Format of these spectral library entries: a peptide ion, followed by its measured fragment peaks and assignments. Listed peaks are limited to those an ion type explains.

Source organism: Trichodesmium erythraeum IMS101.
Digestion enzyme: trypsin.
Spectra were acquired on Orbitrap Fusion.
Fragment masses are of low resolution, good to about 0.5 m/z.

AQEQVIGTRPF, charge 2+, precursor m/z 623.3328
183.07 [20] [b2-NH3]; 200.14 [43] [b2]; 263.13 [20] [y2]; 329.12 [11] [b3]; 395.07 [8] [y7(2+)]
419.20 [14] [y3]; 440.18 [14] [b4-NH3]; 520.24 [11] [y4]; 528.19 [7] [a5]; 556.27 [9] [b5]
577.29 [98] [y5]; 578.30 [16] [y5 iso1]; 690.38 [100] [y6]; 691.39 [26] [y6 iso1]; 789.42 [52] [y7]
790.43 [25] [y7 iso1]; 900.43 [8] [y8-NH3]; 917.49 [42] [y8]; 918.48 [12] [y8 iso1]; 983.50 [7] [b9]
1028.55 [8] [y9-H2O]; 1046.56 [62] [y9]; 1047.57 [30] [y9 iso1]
Match probability: 0.99